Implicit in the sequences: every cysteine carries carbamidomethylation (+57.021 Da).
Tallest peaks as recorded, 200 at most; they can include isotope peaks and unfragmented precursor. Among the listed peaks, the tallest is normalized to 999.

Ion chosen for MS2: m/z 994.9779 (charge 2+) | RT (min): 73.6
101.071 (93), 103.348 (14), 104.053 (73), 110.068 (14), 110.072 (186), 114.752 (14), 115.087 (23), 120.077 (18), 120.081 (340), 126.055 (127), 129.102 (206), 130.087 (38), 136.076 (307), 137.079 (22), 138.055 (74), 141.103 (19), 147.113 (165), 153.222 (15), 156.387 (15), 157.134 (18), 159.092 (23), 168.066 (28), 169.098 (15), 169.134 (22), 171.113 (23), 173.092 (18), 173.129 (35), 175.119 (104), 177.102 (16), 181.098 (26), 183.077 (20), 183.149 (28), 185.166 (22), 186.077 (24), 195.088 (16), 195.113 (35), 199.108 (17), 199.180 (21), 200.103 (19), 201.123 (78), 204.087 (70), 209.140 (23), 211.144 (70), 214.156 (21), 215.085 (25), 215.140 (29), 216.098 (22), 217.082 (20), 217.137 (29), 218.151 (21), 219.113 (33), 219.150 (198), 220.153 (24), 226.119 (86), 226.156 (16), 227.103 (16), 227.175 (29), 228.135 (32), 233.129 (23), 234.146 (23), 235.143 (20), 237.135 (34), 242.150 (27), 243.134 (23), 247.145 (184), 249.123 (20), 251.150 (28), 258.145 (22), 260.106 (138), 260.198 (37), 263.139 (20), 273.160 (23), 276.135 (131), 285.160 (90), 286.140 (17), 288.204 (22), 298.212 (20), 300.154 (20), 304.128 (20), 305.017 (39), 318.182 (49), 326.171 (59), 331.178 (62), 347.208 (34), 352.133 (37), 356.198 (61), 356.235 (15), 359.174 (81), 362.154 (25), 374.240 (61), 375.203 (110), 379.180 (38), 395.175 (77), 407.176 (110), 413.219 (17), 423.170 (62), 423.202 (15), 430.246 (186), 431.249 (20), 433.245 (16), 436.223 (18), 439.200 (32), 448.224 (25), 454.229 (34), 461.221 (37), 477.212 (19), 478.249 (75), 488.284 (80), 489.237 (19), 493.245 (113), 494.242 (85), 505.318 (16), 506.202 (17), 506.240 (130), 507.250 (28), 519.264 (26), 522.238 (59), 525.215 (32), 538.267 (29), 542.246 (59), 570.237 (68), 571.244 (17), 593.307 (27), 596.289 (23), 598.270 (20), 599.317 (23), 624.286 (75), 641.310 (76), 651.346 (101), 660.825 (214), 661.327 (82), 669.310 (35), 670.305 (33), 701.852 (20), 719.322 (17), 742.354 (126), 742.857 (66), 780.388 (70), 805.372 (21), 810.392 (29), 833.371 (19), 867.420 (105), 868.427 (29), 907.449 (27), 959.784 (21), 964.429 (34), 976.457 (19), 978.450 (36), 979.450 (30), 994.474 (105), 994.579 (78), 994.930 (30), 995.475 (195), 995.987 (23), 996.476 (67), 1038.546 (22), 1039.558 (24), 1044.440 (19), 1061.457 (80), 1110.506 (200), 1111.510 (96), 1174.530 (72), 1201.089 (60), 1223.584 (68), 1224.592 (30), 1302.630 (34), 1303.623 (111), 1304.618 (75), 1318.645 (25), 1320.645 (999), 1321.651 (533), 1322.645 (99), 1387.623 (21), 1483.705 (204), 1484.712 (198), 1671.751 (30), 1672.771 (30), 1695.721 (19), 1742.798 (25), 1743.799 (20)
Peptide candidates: {"VFAGMYPLDQSEYNNLK": "99%"}
Mods: none
Chemical formula: C90H133N21O28S
Mass error: +3.2 ppm
Bonds covered: 14 of 16
Organism: Homo sapiens
Precursor neutral mass: 1987.941 Da
Order not shown by the fragments: V1-F2, D9-Q10
Labelled peaks: 1320.65 -> y11 | 1321.65 -> y11 M+1 | 120.08 -> immonium F | 136.08 -> immonium Y | 660.83 -> y11^2+ | 129.10 -> y1-H2O | 1483.71 -> y12 | 1110.51 -> y9 | 219.15 -> a2 | 1484.71 -> y12 M+1 | 247.15 -> b2 | 147.11 -> y1 | 260.11 -> int. AGM | 276.14 -> int. FAG | 506.24 -> b5 | 742.35 -> y12^2+ | 1303.62 -> y11-NH3 | 375.20 -> b4 | 407.18 -> int. FAGM | 867.42 -> y7 | 651.35 -> y5 | 1322.65 -> y11 M+2 | 1111.51 -> y9 M+1 | 101.07 -> immonium Q | 661.33 -> y11^2+ M+1 | 488.28 -> y4 | 641.31 -> a6 | 478.25 -> a5 | 1304.62 -> y11-NH3 M+1 | 104.05 -> immonium M | 780.39 -> y6 | 211.14 -> int. PL | 1223.58 -> y10 | 742.86 -> y12^2+ M+1 | 423.17 -> int. AGMY | 374.24 -> y3 | 326.17 -> int. PLD | 318.18 -> b3 | 130.09 -> y1-NH3 | 352.13 -> int. GMY | 260.20 -> y2 | 978.45 -> y8-NH3 | 669.31 -> b6 | 1302.63 -> y11-H2O | 454.23 -> int. PLDQ | 347.21 -> a4 | 219.11 -> int. FA | 670.31 -> int. PLDQSE | 228.14 -> int. NL | 1671.75 -> y14 | 1224.59 -> y10 M+1 | 979.45 -> y8-NH3 M+1 | 868.43 -> y7 M+1 | 183.15 -> int. PL-CO | 1742.80 -> y15 | 220.15 -> a2 M+1 | 216.10 -> int. QS | 137.08 -> immonium Y M+1 | 1743.80 -> y15 M+1 | 217.08 -> int. SE | 976.46 -> b9-H2O | 489.24 -> y8-H2O^2+

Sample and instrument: Species sampled: Homo sapiens. Recorded for this sample: material: kidney tissue; method: LC-MS/MS, Q Exactive HF. The data were collected using HCD fragmentation.